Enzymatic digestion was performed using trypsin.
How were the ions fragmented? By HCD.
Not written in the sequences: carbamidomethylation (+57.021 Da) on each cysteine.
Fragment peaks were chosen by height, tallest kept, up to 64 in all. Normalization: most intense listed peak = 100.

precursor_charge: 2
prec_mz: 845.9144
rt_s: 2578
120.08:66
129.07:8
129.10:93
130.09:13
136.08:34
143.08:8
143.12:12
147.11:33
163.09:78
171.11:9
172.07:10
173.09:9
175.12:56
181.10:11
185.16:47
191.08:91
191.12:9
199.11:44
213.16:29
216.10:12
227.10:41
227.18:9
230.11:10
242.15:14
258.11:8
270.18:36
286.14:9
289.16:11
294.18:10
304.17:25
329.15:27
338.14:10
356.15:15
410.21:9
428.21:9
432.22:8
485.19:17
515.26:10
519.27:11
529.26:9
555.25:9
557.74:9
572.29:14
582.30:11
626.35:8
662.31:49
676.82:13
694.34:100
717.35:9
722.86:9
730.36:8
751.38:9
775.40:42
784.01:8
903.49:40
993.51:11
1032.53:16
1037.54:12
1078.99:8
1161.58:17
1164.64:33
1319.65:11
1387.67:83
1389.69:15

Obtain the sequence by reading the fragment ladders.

The 2+ precursor ion, m/z 845.9144, has neutral mass 1689.814 Da.

y series, read from the C-terminus, beginning at water plus a proton (19.018):
y1 175.12: +156.10 = R
y3 432.22: +257.10 = perhaps A + W, or C(+57.02) + P, or E + Q (order unknown)
y5 662.31: +230.09 = perhaps E + T, or M + V (order unknown)
y6 775.40: +113.09 = L/I
y7 903.49: +128.09 = K
y8 1032.53: +129.04 = E
y9 1161.58: +129.05 = E
From: last y ion; to: whole peptide (MH+); difference: 529.24 = an unread stretch

The b-ion series, read from the N-terminus, with a start of 1.007 (one proton):
b1 191.08: +190.07 = F with the terminal +43.01
b2 304.17: +113.09 = L/I
b(n) 1387.67: +1083.50 = an unread stretch
Last b ion to whole peptide (MH+, less water): 285.14 = perhaps E + R, or V + W (order unknown)

The complement of y 1161.58 lies 226.08 from b 304.17: perhaps E + P (order unknown)
The complement of y 432.22 lies 128.06 from b 1387.67: Q
The complement of y 175.12 lies 129.04 from b 1387.67: E

Combined: [+43.0058]-FL[226.08 Da]EEKL[230.09 Da]QER. These steps give only the mass of each gap. I and L are not distinguished.

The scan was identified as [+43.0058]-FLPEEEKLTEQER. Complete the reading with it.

PE accounts for the 226.08 gap (calc. 226.095).
TE accounts for the 230.09 gap (calc. 230.090).
Calculated mass 1689.821 Da; observed 1689.814 Da.

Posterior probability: 99%
Marked peaks:
  120.08 Imm-F
  163.09 a1
  175.12 y1
  191.08 b1
  199.11 PE-CO internal
  227.10 PE internal
  230.11 EQ-CO internal
  258.11 EQ internal
  304.17 b2
  338.14 PEE-H2O internal
  356.15 PEE internal
  432.22 y3
  572.29 y9-H2O^2
  662.31 y5
  694.34 b11^2
  775.40 y6
  903.49 y7
  1032.53 y8
  1161.58 y9
  1387.67 b11